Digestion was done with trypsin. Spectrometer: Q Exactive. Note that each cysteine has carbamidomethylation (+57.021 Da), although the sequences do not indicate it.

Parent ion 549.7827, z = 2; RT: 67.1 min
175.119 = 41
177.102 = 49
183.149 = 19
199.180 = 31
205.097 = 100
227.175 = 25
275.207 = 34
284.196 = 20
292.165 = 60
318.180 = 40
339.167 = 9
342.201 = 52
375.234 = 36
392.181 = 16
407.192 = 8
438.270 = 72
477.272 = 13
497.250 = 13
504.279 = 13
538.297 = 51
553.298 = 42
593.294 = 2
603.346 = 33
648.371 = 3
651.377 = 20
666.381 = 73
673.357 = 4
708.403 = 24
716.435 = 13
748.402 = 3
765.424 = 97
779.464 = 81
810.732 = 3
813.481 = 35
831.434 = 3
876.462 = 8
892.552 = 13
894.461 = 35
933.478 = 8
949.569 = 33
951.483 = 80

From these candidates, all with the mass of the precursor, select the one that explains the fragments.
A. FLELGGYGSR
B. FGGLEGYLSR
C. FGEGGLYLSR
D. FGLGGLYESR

C. The counts of b and y ions that match are 2 for A, 6 for B, 9 for C and 5 for D.

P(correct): 99%
Assignments:
175.119,y1
375.234,y3
538.297,y4
651.377,y5
708.403,y6
765.424,y7
894.461,y8
951.483,y9
205.097,b2
748.402,y7-NH3
876.462,y8-H2O
933.478,y9-H2O
177.102,a2
477.272,int(LYLS)